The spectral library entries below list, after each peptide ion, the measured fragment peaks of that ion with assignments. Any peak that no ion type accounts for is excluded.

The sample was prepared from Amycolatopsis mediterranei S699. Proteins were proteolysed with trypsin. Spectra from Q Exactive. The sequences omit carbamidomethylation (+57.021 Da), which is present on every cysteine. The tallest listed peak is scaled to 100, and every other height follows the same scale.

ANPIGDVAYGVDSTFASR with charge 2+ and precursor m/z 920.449
	[186.087,23] = b2
	[283.138,23] = b3
	[383.192,55] = internal PIGD
	[668.332,18] = y6
	[783.362,18] = y7
	[827.902,23] = y16^2+
	[939.448,66] = y9
	[1102.517,85] = y10
	[1173.552,100] = y11
	[1272.606,23] = y12
	[1444.656,85] = y14
Est. probability: 99%